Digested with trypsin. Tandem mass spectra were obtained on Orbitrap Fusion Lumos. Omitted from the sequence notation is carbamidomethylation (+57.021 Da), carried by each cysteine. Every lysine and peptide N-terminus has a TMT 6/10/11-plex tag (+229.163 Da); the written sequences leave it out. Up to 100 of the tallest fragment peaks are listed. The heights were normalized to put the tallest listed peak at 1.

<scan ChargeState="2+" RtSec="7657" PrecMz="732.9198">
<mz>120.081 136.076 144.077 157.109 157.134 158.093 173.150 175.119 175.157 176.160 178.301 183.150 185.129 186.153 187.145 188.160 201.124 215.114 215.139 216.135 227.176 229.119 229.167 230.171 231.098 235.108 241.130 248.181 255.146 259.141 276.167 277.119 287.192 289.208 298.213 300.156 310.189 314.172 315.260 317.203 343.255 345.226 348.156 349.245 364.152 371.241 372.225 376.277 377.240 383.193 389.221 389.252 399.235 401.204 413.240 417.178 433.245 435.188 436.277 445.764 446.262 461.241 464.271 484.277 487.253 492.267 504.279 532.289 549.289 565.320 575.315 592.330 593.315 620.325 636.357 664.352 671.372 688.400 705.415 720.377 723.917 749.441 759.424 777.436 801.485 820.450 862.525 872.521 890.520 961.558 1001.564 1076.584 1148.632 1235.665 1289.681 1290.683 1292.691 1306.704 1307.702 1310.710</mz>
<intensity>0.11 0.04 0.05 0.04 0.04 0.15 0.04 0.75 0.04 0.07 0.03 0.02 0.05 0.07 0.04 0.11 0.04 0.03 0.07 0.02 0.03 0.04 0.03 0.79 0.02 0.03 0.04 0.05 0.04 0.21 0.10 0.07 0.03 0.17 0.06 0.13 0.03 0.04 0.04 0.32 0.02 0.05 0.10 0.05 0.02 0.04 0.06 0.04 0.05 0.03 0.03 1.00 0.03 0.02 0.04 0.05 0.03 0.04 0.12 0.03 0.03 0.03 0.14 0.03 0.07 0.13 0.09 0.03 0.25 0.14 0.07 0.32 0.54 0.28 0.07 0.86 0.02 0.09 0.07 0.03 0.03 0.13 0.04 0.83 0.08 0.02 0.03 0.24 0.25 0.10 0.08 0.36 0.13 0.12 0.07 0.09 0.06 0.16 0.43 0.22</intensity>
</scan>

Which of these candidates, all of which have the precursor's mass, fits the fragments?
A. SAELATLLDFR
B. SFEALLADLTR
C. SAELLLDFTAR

SFEALLADLTR (B).

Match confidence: firm
Interpreted peaks: 175.119 [y1], 276.167 [y2], 389.252 [y3], 504.279 [y4], 575.315 [y5], 688.400 [y6], 801.485 [y7], 872.521 [y8], 1001.564 [y9], 1148.632 [y10], 317.203 [b1], 464.271 [b2], 593.315 [b3], 664.352 [b4], 777.436 [b5], 890.520 [b6], 961.558 [b7], 1076.584 [b8], 157.109 [y1-H2O], 158.093 [y1-NH3], 259.141 [y2-NH3], 371.241 [y3-H2O], 372.225 [y3-NH3], 487.253 [y4-NH3], 671.372 [y6-NH3], 446.262 [b2-H2O], 759.424 [b5-H2O], 289.208 [a1], 436.277 [a2], 565.320 [a3], 636.357 [a4], 749.441 [a5], 862.525 [a6], 723.917 [parent-H2O++], 157.134 [int(AL-CO)], 185.129 [int(AL)], 187.145 [int(LT-CO)], 201.124 [int(DL-CO)], 215.139 [int(LT)], 227.176 [int(LL)], 229.119 [int(DL)], 277.119 [int(FE)], 298.213 [int(ALL)], 300.156 [int(LAD)], 314.172 [int(EAL)], 348.156 [int(FEA)], 401.204 [int(ADLT)], 413.240 [int(LLAD)], 461.241 [int(FEAL)], 120.081 [immonium F], 230.171 [intact tag]